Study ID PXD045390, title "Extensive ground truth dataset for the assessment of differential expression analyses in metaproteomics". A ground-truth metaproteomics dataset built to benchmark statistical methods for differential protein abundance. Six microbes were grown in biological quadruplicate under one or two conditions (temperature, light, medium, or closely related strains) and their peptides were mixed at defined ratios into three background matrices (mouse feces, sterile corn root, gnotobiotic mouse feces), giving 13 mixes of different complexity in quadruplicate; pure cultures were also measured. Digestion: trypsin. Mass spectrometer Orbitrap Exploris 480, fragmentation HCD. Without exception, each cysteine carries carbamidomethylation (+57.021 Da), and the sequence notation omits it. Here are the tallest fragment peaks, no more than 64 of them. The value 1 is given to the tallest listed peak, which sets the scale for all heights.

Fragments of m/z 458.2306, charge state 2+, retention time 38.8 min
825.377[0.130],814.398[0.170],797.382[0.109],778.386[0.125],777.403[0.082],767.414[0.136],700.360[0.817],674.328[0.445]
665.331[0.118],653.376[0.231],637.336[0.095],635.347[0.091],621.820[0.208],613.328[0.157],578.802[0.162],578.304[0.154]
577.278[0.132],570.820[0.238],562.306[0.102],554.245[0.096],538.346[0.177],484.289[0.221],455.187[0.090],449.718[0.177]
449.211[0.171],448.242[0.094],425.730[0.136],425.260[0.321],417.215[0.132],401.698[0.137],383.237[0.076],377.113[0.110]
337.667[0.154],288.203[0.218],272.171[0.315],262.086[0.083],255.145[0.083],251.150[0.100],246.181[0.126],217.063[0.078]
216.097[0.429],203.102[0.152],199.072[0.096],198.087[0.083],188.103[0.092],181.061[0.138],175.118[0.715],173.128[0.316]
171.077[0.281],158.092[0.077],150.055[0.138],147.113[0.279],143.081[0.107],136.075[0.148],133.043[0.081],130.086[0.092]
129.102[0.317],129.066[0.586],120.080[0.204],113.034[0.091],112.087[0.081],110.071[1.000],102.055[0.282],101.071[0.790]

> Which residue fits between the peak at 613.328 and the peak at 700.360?
The spacing comes out at 87.032. That corresponds to serine (S), residue mass 87.032.

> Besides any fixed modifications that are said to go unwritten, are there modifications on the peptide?
None.

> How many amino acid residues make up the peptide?
The peptide is 8 residues long.

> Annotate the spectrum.
y1 +K	147.11
y2 +V	246.18
y3 +H	383.24
y4 +T	484.29
y5 +E	613.33
y6 +S	700.36
y7 +N	814.40
b2 +TN	216.10
y1-H2O	129.10
y1-NH3	130.09
y7-NH3	797.38
b2-H2O	198.09
b2-NH3	199.07
a2	188.10
precursor-NH3++	449.72
int(SETH)	455.19
immonium E	102.06
immonium H	110.07

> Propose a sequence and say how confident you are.
TNSETHVK
How sure: 99%

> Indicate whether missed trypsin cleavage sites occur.
No missed sites.

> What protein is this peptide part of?
Alcohol dehydrogenase 2 (RL3344, Q1MDZ6, Rhizobium johnstonii), residues 161 to 168; the same sequence is also encoded elsewhere (other genes: 15).

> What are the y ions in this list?
y1, y2, y3, y4, y5, y6 and y7.